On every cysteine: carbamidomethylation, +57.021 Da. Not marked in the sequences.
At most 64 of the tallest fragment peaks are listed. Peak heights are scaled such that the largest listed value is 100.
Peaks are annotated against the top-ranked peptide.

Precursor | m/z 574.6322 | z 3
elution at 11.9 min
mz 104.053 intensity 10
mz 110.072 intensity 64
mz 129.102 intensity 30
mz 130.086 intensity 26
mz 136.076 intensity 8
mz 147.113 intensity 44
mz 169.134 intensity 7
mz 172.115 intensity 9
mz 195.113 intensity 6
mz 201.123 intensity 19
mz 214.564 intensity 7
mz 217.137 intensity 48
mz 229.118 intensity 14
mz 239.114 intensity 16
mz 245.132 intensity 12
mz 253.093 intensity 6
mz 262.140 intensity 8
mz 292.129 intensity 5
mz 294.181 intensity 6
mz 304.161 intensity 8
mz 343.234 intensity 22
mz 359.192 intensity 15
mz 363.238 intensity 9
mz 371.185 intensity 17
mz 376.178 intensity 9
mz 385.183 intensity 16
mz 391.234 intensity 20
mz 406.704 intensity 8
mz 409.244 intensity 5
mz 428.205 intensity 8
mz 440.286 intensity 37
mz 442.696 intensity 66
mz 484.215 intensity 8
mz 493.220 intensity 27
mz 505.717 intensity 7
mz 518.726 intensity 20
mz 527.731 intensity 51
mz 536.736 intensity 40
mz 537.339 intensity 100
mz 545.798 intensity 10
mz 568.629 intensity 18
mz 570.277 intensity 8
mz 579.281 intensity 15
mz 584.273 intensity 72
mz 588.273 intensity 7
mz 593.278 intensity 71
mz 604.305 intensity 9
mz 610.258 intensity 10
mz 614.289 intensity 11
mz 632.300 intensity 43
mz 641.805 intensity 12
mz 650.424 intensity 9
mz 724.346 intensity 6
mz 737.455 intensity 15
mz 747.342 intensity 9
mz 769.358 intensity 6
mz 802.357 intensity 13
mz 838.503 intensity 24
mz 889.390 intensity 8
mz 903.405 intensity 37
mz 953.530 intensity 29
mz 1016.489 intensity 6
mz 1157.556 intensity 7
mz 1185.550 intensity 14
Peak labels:
  147.113 y1 +K
  343.234 y3 +PV
  440.286 y4 +P
  537.339 y5 +P
  650.424 y6 +L
  737.455 y7 +S
  838.503 y8 +T
  953.530 y9 +D
  545.798 y10^2 +H
  632.300 b6
  769.358 b7 +H
  385.183 b7^2
  442.696 b8^2 +D
  493.220 b9^2 +T
  536.736 b10^2 +S
  1185.550 b11 +L
  593.278 b11^2
  641.805 b12^2 +P
  129.102 y1-H2O
  130.086 y1-NH3
  614.289 b6-H2O
  376.178 b7-H2O^2
  484.215 b9-H2O^2
  527.731 b10-H2O^2
  584.273 b11-H2O^2
  604.305 a6
  1157.556 a11
  568.629 parent-H2O^3
  195.113 PP internal
  201.123 SL internal
  239.114 TH internal
  253.093 HD internal
  294.181 PPV internal
  391.234 PPPV internal
  110.072 imm(H)
Suggested sequence: RGETSTHDTSLPPPVK 0.99
Mods: none
Calculated monoisotopic mass: 1720.8744 Da
Share of listed intensity explained: 74%
Bond coverage: 9 of 15
Taxon: Legionella pneumophila
Order taken from the database: R1-T6, P14-V15

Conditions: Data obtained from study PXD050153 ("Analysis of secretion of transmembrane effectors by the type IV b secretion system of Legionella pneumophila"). Source organism: Legionella pneumophila. Digestion enzyme: trypsin. The instrument in this experiment was Q Exactive; ions were fragmented by HCD.